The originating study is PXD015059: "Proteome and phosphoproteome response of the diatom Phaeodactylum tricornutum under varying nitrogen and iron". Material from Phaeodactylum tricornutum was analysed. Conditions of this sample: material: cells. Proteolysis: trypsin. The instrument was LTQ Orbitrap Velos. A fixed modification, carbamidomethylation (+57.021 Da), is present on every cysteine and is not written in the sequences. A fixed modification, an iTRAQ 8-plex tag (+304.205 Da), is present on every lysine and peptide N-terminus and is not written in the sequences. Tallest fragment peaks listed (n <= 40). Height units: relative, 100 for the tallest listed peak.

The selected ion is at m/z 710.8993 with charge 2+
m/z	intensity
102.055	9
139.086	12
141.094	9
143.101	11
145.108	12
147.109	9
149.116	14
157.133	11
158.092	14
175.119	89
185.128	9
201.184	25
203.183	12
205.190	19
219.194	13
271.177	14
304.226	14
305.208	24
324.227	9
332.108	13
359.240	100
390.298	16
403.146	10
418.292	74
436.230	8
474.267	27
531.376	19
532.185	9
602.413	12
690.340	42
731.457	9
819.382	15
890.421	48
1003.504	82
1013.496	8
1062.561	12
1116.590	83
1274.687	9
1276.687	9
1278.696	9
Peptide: ILAESEDAIR (0.99)
Formula: C54[13C]7H105N16[15N]O21
Calculated monoisotopic mass: 1419.7876 Da
Bond coverage: 7 of 9
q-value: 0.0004
Protein: Aspartate kinase (A0A172E6T9)
Residues: 24-33
Precursor neutral mass: 1419.784 Da
Residues the ladder does not order: S5-E6, A8-I9
Peak identities: 175.119 -> y1+ | 359.240 -> y3+ | 474.267 -> y4+ | 690.340 -> y6+ | 819.382 -> y7+ | 890.421 -> y8+ | 1003.504 -> y9+ | 418.292 -> b1+ | 531.376 -> b2+ | 602.413 -> b3+ | 731.457 -> b4+ | 1062.561 -> b7+ | 158.092 -> y1-NH3+ | 271.177 -> y2-NH3+ | 390.298 -> a1+ | 157.133 -> int(LA-CO) | 185.128 -> int(LA) | 332.108 -> int(SED) | 403.146 -> int(SEDA) | 102.055 -> imm. E